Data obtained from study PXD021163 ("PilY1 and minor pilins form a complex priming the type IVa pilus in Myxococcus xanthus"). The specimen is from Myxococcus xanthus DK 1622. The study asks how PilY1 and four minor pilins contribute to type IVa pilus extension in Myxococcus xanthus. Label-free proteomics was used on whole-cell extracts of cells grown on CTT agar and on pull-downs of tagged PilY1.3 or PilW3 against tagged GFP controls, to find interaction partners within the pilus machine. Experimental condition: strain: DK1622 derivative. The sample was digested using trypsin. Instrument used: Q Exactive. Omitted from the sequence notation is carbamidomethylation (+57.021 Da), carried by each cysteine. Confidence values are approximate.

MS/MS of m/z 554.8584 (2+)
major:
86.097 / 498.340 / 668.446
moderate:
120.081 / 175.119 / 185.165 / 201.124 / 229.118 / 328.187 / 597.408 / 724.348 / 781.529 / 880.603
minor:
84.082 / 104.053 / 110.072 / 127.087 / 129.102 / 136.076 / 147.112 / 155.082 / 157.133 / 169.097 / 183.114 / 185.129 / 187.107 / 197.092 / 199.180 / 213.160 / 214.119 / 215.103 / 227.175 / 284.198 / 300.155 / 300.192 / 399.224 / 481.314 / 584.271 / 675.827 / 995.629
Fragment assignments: immonium L/I (86.097) | int(LA-CO) (157.133) | y_1+ (175.119) | int(LA) (185.129) | int(VL-CO) (185.165) | int(DV-CO) (187.107) | int(LL-CO) (199.180) | a_2+ (201.124) | int(VL) (213.160) | int(DV) (215.103) | int(LL) (227.175) | b_2+ (229.118) | int(VLA) (284.198) | a_3+ (300.192) | b_3+ (328.187) | int(DVLA) (399.224) | y_4-NH3+ (481.314) | y_4+ (498.340) | y_5+ (597.408) | y_6+ (668.446) | y_7+ (781.529) | y_8+ (880.603) | y_9+ (995.629)
Peptide call: LDVLAVPLLR (prob. 99%)
Modified residues: none
Chemical formula: C52H93N13O13
Mass error: +0.6 ppm
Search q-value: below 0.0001
Source protein: Aminopeptidase (MXAN_7158, Q1CWF2)
Location: 296-305
Protein's organism: Myxococcus xanthus
Stretches of unproven order: P7-L9